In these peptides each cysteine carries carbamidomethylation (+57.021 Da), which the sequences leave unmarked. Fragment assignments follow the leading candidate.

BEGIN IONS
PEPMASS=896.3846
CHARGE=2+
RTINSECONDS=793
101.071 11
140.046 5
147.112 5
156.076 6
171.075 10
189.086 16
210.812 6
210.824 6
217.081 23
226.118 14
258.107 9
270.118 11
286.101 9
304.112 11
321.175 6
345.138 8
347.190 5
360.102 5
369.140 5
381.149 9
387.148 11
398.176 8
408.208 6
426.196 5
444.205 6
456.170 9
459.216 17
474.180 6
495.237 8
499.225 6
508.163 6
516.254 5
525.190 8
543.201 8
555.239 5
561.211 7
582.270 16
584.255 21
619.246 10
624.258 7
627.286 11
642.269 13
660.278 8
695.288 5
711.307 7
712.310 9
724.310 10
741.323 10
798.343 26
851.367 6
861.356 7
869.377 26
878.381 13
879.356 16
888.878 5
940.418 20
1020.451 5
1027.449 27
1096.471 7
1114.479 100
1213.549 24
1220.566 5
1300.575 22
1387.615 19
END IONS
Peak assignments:
* 147.112 = y1
* 321.175 = y3
* 408.208 = y4
* 495.237 = y5
* 582.270 = y6
* 711.307 = y7
* 798.343 = y8
* 869.377 = y9
* 940.418 = y10
* 1027.449 = y11
* 1114.479 = y12
* 1213.549 = y13
* 1300.575 = y14
* 1387.615 = y15
* 217.081 = b2
* 304.112 = b3
* 851.367 = y9-H2O
* 1096.471 = y12-H2O
* 286.101 = b3-H2O
* 387.148 = b4-H2O
* 474.180 = b5-H2O
* 561.211 = b6-H2O
* 660.278 = b7-H2O
* 189.086 = a2
Ranked matches:
1. SESTSSVSSAASESSSSSK, 99%
Modifications: none; Monoisotopic mass: 1790.7654 Da; Precursor error: -6.0 ppm; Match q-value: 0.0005; Protein match: DNA topoisomerase 2 (LOC116288630, A0A6P8H7T6); Order taken from the database: S1-E2

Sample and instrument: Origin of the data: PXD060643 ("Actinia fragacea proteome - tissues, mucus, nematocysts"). The sample is from Actinia fragacea. The sample: extract: SDT buffer protein extract, trypsin digest. Proteins were subjected to digestion with trypsin. Acquired on Q Exactive HF with HCD.